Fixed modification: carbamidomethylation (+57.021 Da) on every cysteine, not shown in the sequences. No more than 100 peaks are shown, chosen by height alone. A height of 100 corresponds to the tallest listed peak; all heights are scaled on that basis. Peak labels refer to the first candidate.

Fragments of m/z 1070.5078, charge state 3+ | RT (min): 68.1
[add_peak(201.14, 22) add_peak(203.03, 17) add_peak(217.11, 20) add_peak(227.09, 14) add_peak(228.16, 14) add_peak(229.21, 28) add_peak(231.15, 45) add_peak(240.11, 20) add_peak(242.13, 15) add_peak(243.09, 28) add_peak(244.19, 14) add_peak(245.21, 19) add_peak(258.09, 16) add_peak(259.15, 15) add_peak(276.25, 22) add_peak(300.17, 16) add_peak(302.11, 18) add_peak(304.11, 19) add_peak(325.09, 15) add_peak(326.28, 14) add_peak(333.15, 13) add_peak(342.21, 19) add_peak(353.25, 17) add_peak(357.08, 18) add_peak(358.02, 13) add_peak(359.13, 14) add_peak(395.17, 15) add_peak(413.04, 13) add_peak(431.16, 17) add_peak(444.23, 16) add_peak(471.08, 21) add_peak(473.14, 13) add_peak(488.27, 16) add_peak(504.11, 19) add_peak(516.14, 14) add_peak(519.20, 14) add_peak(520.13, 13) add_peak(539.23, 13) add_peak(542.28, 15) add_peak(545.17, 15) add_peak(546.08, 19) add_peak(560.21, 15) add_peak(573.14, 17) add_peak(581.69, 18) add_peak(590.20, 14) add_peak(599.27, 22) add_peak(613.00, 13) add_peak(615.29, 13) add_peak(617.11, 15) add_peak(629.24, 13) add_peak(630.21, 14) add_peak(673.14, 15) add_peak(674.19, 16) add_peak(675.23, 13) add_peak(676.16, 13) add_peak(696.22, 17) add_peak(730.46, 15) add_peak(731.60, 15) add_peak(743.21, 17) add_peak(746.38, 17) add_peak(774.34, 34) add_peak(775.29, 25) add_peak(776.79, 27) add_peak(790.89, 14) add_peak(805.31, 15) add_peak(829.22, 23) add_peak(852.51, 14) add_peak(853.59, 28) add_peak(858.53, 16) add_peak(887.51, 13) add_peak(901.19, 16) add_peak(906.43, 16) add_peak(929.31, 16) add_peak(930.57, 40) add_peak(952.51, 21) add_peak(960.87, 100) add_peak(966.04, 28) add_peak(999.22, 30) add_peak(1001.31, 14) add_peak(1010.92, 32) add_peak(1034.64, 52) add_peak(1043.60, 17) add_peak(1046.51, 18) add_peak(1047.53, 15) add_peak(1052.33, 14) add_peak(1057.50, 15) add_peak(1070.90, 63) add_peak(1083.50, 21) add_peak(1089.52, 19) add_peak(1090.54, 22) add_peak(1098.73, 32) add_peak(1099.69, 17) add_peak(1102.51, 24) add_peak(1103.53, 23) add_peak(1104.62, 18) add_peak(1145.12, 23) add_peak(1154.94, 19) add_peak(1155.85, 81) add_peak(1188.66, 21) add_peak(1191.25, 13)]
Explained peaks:
* 304.11 = y(2)+ +ER
* 906.43 = y(7)+
* 1043.60 = y(8)+ +H
* 999.22 = y(16)++
* 1034.64 = y(17)++ +A
* 1098.73 = y(18)++ +Q
* 231.15 = b(2)+ +TE
* 302.11 = b(3)+ +A
* 431.16 = b(4)+ +E
* 560.21 = b(5)+ +E
* 674.19 = b(6)+ +N
* 203.03 = a(2)+ or y(3)++
Candidate: TEAEENNIIQAYEAVQTVYHLVCETER
Estimated confidence: near certain, 99%
Mass error: +1.0 ppm
Backbone bonds with an ion: 11 of 26
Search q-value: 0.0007
Protein: Nuclease SbcCD subunit C (sbcC, O06714)
Protein's organism: Bacillus subtilis
Stretches of unproven order: T1-E2, N7-I9, Y12-Y19, L21-T25, E26-R27

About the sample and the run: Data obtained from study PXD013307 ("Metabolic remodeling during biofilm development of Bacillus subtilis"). In terms of species, the sample is from Bacillus subtilis subsp. subtilis NCIB 3610 = ATCC 6051 = DSM 10. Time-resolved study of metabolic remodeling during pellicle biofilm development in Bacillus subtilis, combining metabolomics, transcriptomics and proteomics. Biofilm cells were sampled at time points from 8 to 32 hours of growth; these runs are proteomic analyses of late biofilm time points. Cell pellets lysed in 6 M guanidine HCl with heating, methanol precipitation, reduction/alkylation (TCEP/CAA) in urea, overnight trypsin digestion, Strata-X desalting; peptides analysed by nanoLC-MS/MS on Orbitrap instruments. Sample conditions: strain: NCIB 3610; material: pellicle biofilm cells; time: 28 h. Enzymatic digestion was performed using trypsin. Method used for fragmentation: HCD. MS2 resolution: low (0.5 m/z tolerance).